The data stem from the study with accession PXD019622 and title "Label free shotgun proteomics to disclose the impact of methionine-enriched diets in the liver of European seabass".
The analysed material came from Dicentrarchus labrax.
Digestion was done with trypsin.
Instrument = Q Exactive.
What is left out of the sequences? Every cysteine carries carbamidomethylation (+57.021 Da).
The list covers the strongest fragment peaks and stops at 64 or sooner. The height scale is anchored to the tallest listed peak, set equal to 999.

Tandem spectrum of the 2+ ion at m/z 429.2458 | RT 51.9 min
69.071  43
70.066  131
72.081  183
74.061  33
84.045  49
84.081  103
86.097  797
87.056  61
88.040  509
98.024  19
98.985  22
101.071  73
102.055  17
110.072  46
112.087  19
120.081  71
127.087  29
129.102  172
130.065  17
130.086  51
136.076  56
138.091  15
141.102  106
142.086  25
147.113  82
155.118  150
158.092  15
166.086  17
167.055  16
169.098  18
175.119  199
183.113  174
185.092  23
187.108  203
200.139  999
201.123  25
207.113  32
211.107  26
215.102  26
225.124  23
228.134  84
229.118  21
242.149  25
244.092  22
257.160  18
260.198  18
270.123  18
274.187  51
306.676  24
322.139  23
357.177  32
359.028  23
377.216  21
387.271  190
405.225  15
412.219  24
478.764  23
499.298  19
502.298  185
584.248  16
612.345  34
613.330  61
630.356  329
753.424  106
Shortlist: {"NIQDLVR": 0.80, "NLQDLVR": 0.20}
Leucine and isoleucine cannot be told apart here.
Peak annotations under the best match:
72.081	imm. V
84.045	imm. Q-17
86.097	imm. L/I
87.056	a1
88.040	imm. D
101.071	imm. Q
112.087	imm. R-17
158.092	y1-17
175.119	y1
200.139	a2
201.123	internal DL-28
211.107	b2-17
228.134	b2
229.118	internal DL
242.149	internal IQ
244.092	internal QD
257.160	y2-17
274.187	y2
306.676	y5-18^2
357.177	internal IQD
387.271	y3
502.298	y4
612.345	y5-18
613.330	y5-17
630.356	y5